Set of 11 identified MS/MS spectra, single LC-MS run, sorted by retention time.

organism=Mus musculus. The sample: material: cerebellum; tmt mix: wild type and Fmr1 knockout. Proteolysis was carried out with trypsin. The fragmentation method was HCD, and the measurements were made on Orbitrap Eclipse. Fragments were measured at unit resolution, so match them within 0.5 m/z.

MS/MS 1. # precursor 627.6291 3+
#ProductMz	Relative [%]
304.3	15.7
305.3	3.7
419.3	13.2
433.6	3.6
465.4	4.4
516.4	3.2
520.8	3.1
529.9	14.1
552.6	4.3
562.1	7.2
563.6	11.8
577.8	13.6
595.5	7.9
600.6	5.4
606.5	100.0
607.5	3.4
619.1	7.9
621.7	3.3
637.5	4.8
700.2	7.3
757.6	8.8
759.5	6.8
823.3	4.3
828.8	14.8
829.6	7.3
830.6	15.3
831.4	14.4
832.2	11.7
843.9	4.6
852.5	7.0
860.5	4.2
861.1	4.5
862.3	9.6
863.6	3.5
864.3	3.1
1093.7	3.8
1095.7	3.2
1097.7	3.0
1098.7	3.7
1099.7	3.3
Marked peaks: y(2) +ER at 304.3, b(1) +[TMTpro]-N at 419.3, b(2) +P at 516.4, b(4) +QD at 759.5, a(5) at 860.5
Match: [TMTpro]-NPQDEQERM[Oxidation]EER
Confidence: very high
Competing matches: none
PTMs: a TMTpro tag on the N-terminus and oxidation on M9; Molecular formula: C68[13C]7H122N22[15N]2O30S; Backbone bonds with an ion: 4 of 11; Protein match: Isoform 3 of Ankyrin-2 (Ank2, Q8C8R3-3)

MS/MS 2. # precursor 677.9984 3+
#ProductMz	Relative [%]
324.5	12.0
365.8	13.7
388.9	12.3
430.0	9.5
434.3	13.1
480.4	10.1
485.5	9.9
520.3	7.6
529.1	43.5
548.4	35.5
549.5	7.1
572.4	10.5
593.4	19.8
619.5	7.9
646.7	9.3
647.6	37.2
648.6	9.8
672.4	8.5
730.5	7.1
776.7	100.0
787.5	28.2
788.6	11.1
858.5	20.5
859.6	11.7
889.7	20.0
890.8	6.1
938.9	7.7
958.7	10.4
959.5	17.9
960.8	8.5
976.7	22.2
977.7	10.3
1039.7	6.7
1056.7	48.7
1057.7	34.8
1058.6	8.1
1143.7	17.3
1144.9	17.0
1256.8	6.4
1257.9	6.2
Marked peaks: y(5) at 593.4, y(6) +H at 730.5, y(6)^2 at 365.8, y(7) +G at 787.5, y(8) +A at 858.5, y(8)^2 at 430.0, y(9) +T at 959.5, y(9)^2 at 480.4, y(10) +P at 1056.7, y(10)^2 at 529.1, y(11) +S at 1143.7, y(11)^2 at 572.4, y(12) +L at 1256.8, b(1) +[TMTpro]-E at 434.3, b(2) +N at 548.4, b(3) +V at 647.6, b(3)^2 at 324.5, b(4) +E at 776.7, b(4)^2 at 388.9, b(5) +L at 889.7, b(6) +S at 976.7, y(10)-NH3 at 1039.7, b(6)-H2O at 958.7, a(3) at 619.5, precursor-H2O^3 at 672.4, b(2)+i at 549.5, b(3)+i at 648.6, y(7)+i at 788.6, y(8)+i at 859.6, b(5)+i at 890.8, b(6)+i at 977.7, y(10)+i at 1057.7, y(12)+i at 1257.9
Match: [TMTpro]-ENVELSPTAGHC[Carbamidomethyl]NSGR
Confidence: very high
Competing matches: none
PTMs: a TMTpro tag on the N-terminus and carbamidomethylation on C12; Molecular formula: C76[13C]7H135N25[15N]2O30S; Backbone bonds with an ion: 11 of 15; Protein match: Neurofibromin (Nf1, Q04690)

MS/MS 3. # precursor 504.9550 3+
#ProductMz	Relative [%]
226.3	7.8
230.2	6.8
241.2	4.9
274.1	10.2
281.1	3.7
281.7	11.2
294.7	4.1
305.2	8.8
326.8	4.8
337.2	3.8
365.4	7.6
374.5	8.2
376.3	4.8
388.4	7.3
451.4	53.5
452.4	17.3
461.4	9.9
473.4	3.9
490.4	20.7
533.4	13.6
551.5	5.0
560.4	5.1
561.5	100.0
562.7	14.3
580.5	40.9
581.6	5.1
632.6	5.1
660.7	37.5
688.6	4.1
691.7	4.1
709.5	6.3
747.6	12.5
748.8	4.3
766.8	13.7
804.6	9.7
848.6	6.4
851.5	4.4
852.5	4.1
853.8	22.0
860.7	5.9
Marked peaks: y(1) +K[TMTpro] at 451.4, y(1)^2 at 226.3, y(2) +E at 580.5, y(3) +E at 709.5, y(4) +G at 766.8, y(5) +S at 853.8, b(1) +[TMTpro]-A at 376.3, b(3) +GG at 490.4, b(4) +A at 561.5, b(5) +V at 660.7, b(6) +S at 747.6, b(6)^2 at 374.5, b(7) +G at 804.6, y(1)+i at 452.4, b(4)+i at 562.7, y(2)+i at 581.6, b(6)+i at 748.8
Match: [TMTpro]-AGGAVSGEEK[TMTpro]
Confidence: very high
Competing matches: none
PTMs: a TMTpro tag on the N-terminus and a TMTpro tag on K10; Molecular formula: C52[13C]14H111N13[15N]4O22; Backbone bonds with an ion: 8 of 9; Protein match: Acylamino-acid-releasing enzyme (Apeh, Q8R146)

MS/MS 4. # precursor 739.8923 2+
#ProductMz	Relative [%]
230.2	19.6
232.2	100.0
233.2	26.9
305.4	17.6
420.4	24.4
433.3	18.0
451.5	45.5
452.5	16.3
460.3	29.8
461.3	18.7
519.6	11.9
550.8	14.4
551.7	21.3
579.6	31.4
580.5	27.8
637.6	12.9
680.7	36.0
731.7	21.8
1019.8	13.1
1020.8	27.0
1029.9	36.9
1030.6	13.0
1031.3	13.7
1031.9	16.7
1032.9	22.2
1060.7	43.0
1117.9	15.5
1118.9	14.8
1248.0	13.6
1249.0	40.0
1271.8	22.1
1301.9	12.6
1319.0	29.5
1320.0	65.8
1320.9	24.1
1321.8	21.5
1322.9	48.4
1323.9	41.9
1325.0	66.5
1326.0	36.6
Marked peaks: y(2) +GR at 232.2, y(4) +LD at 460.3, b(1) +[TMTpro]-D at 420.4, b(2) +V at 519.6, b(7) at 1019.8, b(9) +LD at 1248.0
Match: [TMTpro]-DVQGSLDLDGR
Confidence: high
Competing matches: none
PTMs: a TMTpro tag on the N-terminus; Molecular formula: C55[13C]7H104N16[15N]2O23; Backbone bonds with an ion: 4 of 10

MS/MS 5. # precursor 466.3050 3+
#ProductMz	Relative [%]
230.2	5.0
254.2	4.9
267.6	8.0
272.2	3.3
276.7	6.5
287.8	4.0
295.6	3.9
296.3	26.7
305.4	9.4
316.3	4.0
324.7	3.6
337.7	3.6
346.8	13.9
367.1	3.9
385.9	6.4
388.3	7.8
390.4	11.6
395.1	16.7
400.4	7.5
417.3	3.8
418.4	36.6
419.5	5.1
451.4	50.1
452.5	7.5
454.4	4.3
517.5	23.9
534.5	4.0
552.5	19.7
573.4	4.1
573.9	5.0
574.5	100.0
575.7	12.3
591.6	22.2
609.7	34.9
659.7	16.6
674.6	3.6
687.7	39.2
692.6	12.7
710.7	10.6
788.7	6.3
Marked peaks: y(1) +K[TMTpro] at 451.4, y(2) +T at 552.5, y(3) +G at 609.7, y(3)^2 at 305.4, y(4) +T at 710.7, b(1) +[TMTpro]-L at 418.4, b(2) +V at 517.5, b(3) +G at 574.5, b(4) +L at 687.7, b(5) +T at 788.7, b(5)^2 at 395.1, y(2)-H2O at 534.5, y(3)-H2O at 591.6, y(4)-H2O at 692.6, y(4)-H2O^2 at 346.8, a(1) at 390.4, b(1)+i at 419.5, y(1)+i at 452.5, b(3)+i at 575.7
Match: [TMTpro]-LVGLTGTK[TMTpro]
Confidence: very high
Competing matches: none
PTMs: a TMTpro tag on the N-terminus and a TMTpro tag on K8; Molecular formula: C51[13C]14H115N11[15N]4O17; Backbone bonds with an ion: 7 of 7; Protein match: Protein SCO1 homolog, mitochondrial (Sco1, Q5SUC9)

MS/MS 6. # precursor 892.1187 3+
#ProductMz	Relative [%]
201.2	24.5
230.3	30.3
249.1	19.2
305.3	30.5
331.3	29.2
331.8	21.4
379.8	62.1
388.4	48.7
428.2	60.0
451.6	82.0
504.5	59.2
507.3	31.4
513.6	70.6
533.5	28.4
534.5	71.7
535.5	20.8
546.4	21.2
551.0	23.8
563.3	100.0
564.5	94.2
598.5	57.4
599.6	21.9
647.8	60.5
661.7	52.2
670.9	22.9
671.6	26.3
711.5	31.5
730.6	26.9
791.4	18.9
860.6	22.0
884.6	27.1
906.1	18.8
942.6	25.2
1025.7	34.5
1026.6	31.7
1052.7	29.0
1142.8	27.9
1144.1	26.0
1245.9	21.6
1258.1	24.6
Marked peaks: y(1) +K[TMTpro] at 451.6, y(2) +M[Oxidation] at 598.5, y(3) +I at 711.5, y(7) at 1245.9, b(2) +[TMTpro]-DS at 507.3, b(4) +GP at 661.7, b(7) +PPS at 942.6, b(9) +TV at 1142.8, b(3)-H2O at 546.4, b(8)-H2O at 1025.7, a(5) at 730.6, y(2)+i at 599.6
Match: [TMTpro]-DSGPPPSTVSEAEFEEIM[Oxidation]K[TMTpro]
Confidence: very high
Competing matches: none
PTMs: a TMTpro tag on the N-terminus, oxidation on M18 and a TMTpro tag on K19; Molecular formula: C104[13C]14H186N22[15N]4O41S; Backbone bonds with an ion: 8 of 18; Protein match: Cleavage and polyadenylation specificity factor subunit 7 (Cpsf7, Q8BTV2)

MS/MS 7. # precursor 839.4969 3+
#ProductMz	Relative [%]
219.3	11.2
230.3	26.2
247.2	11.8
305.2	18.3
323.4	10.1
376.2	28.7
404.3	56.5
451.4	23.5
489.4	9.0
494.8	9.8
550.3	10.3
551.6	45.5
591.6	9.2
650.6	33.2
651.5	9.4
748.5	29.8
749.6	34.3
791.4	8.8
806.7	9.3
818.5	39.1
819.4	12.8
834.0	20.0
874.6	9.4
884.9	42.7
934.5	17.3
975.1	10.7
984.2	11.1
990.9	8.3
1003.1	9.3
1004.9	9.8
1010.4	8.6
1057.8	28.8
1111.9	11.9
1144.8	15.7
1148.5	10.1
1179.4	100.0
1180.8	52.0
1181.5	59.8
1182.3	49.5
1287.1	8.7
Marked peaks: y(1) +K[TMTpro] at 451.4, y(11)^2 at 791.4, y(14)^2 +VGE at 934.5, b(1) +[TMTpro]-V at 404.3, b(2) +F at 551.6, b(3) +V at 650.6, b(4) +V at 749.6, b(5) +G at 806.7, y(13)^2 or b(13)^2 at 884.9, precursor-H2O^3 at 834.0
Match: [TMTpro]-VFVVGESYTVVQRPSLK[TMTpro]
Confidence: very high
Competing matches: none
PTMs: a TMTpro tag on the N-terminus and a TMTpro tag on K17; Molecular formula: C104[13C]14H192N24[15N]4O31; Backbone bonds with an ion: 7 of 16; Protein match: Inositol-tetrakisphosphate 1-kinase (Itpk1, Q8BYN3)

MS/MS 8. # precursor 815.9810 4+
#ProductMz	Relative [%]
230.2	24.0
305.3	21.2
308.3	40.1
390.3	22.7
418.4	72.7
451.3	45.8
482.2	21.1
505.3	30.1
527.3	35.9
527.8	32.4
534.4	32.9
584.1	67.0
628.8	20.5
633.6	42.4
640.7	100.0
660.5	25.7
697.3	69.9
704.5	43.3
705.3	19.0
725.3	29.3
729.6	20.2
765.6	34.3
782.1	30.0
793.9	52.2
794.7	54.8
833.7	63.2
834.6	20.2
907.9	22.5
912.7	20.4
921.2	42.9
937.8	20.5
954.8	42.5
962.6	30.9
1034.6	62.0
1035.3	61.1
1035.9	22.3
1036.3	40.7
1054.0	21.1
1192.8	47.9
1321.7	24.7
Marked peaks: y(1) +K[TMTpro] at 451.3, y(3) +AK[TMTpro] at 954.8, y(4) +V at 1054.0, y(4)^2 at 527.8, y(5)^2 +L at 584.1, y(6)^2 +L at 640.7, y(7)^2 +L at 697.3, y(8)^2 +H at 765.6, y(13)^2 at 1035.3, b(1) +[TMTpro]-I at 418.4, b(2) +S at 505.3, b(3) +Q at 633.6, b(4) +A at 704.5, b(5) +E at 833.7, b(6) +E at 962.6, b(8) +DD at 1192.8, b(10)^2 +QQ at 725.3, a(1) at 390.3, y(3)-NH3 or b(20)^3 at 937.8, b(4)+i at 705.3, b(5)+i at 834.6
Match: [TMTpro]-ISQAEEDDQQLLGHLLLVAK[TMTpro]K[TMTpro]
Confidence: very high
Competing matches: none
PTMs: a TMTpro tag on the N-terminus, a TMTpro tag on K20 and a TMTpro tag on K21; Molecular formula: C127[13C]21H249N31[15N]6O43; Backbone bonds with an ion: 15 of 20; Protein match: Adenosine 5'-monophosphoramidase HINT2 (Hint2, Q9D0S9)

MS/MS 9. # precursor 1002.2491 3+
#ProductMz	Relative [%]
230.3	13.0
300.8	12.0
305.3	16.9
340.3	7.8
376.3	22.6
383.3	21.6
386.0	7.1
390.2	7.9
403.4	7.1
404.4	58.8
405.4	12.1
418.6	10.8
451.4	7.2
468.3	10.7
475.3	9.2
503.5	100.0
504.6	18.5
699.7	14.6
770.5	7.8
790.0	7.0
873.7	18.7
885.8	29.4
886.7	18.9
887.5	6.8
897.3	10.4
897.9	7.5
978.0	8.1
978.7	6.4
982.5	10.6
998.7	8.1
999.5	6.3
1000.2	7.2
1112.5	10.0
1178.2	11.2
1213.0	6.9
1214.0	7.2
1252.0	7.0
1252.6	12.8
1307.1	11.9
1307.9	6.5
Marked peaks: y(1) +K[TMTpro] at 451.4, y(6) at 978.0, y(9) +EAE at 1307.1, y(13)^2 at 897.3, y(20)^2 at 1252.0, b(1) +[TMTpro]-V at 404.4, b(2) +V at 503.5, b(4) +PV at 699.7, b(5)^2 +A at 386.0, b(6) +D at 885.8, b(7) +I at 998.7, b(9) +IT at 1213.0, y(4)^2 or a(1) at 376.3, b(1)+i at 405.4, b(2)+i at 504.6, b(6)+i at 886.7, y(9)+i at 1307.9
Match: [TMTpro]-VVPVADIITPNQFEAELLSGRK[TMTpro]
Confidence: very high
Competing matches: none
PTMs: a TMTpro tag on the N-terminus and a TMTpro tag on K22; Molecular formula: C124[13C]14H228N30[15N]4O39; Backbone bonds with an ion: 10 of 21; Protein match: Pyridoxal kinase (Pdxk, Q8K183)

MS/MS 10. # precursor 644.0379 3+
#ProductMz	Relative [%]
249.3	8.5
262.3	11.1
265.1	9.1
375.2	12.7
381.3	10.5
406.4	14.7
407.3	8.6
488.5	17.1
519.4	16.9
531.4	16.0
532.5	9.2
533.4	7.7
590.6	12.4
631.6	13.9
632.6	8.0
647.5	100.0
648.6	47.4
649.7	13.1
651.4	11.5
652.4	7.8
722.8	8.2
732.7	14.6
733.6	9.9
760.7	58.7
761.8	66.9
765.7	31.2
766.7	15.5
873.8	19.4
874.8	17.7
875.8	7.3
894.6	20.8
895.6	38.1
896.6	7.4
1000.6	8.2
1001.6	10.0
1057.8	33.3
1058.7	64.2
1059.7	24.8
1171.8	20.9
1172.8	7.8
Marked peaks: y(2) +SR at 262.3, y(3) +L at 375.2, y(4) +L at 488.5, y(5) +Y at 651.4, y(6) +N at 765.7, y(7) +E at 894.6, y(8) +Y at 1057.8, b(1) +[TMTpro]-T at 406.4, b(2) +I at 519.4, b(3) +A at 590.6, b(4) +G at 647.5, b(5) +I at 760.7, b(6) +I at 873.8, b(9)-H2O^2 at 631.6, a(5) at 732.7, b(4)+i at 648.6, y(6)+i at 766.7
Match: [TMTpro]-TIAGIIYENYLLSR
Confidence: very high
Competing matches: none
PTMs: a TMTpro tag on the N-terminus; Molecular formula: C83[13C]7H145N19[15N]2O25; Backbone bonds with an ion: 12 of 13; Protein match: Protein strawberry notch homolog 1 (Sbno1, Q689Z5)

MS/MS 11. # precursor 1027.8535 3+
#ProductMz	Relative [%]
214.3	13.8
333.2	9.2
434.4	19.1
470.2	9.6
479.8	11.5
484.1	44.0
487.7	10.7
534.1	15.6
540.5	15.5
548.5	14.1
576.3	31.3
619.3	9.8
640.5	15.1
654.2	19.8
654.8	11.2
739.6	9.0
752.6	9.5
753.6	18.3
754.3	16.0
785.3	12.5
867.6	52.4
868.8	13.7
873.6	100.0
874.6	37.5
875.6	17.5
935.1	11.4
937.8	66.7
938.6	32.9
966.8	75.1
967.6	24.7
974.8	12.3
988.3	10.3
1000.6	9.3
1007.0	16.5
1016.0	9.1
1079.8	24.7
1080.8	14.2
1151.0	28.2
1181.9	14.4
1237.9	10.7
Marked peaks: y(5) at 640.5, y(6) +V at 739.6, y(8) +PT at 937.8, y(10) +MI at 1181.9, b(4) at 753.6, b(5) +N at 867.6, b(6)^2 +V at 484.1, b(7) +I at 1079.8, b(8) +A at 1151.0, b(8)^2 at 576.3, b(9) +S at 1237.9, y(17)^2 or b(6) at 966.8, b(7)+i at 1080.8
Match: [TMTpro]-TTFVNVIASGQFSEDMIPTVGFNM[Oxidation]R
Confidence: high
Competing matches: none
PTMs: a TMTpro tag on the N-terminus and oxidation on M24; Molecular formula: C130[13C]7H214N32[15N]2O42S2; Backbone bonds with an ion: 10 of 24; Protein match: ADP-ribosylation factor-like protein 8B (Arl8b, Q9CQW2)